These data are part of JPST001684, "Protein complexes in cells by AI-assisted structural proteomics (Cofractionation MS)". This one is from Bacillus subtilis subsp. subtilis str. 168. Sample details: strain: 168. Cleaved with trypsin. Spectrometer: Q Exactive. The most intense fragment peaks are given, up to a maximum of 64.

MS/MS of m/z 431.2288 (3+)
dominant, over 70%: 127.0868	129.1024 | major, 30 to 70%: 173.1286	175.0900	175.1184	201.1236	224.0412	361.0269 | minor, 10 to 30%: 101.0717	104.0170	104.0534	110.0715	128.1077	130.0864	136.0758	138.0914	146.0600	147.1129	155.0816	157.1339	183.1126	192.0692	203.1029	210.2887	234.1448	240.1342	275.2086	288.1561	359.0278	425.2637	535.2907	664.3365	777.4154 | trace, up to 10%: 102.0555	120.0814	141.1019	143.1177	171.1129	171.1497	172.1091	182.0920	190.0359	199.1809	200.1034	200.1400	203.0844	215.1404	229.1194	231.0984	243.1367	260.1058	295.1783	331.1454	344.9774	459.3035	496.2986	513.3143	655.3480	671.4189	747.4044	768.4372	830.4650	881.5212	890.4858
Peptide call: AMQALIEMEKK (99%)
Monoisotopic mass: 1290.6676 Da; Precursor error: -2.3 ppm; Intensity explained: 26%; Bond coverage: 8 of 10; Protein: DNA polymerase III PolC-type (polC, P13267); Residues: 189-199; Organism: Bacillus subtilis; Observed mass: 1290.665 Da
Fragment assignments: 147.1129 is y1, 275.2086 is y2, 535.2907 is y4, 664.3365 is y5, 777.4154 is y6, 890.4858 is y7, 203.0844 is b2, 331.1454 is b3, 129.1024 is y1-H2O, 130.0864 is y1-NH3, 175.0900 is a2, 101.0717 is immonium Q, 102.0555 is immonium E, 104.0534 is immonium M